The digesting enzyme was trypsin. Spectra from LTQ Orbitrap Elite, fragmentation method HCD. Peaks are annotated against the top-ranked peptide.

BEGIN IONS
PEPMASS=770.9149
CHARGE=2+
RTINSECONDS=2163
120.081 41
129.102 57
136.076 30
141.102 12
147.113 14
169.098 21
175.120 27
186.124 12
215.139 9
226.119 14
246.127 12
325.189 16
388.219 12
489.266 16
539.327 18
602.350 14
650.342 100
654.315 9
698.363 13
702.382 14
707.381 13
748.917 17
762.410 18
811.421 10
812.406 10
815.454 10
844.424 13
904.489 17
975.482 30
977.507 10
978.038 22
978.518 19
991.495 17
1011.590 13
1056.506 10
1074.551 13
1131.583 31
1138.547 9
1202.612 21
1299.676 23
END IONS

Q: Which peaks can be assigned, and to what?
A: 129.102 = y1-H2O, 141.102 = internal PA-CO, 147.113 = y1, 169.098 = internal PA, 215.139 = internal IT, 226.119 = internal PAG, 325.189 = internal PAGV, 388.219 = y4, 489.266 = y5, 602.350 = y6, 650.342 = y13^2, 698.363 = y14-NH3^2, 762.410 = parent-NH3^2, 815.454 = y8, 975.482 = y9, 1074.551 = y10, 1131.583 = y11, 1202.612 = y12, 1299.676 = y13

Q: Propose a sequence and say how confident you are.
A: AGLPAGVC[Carbamidomethyl]NVITGPSK
Match confidence: very strong, 99%
Next best: -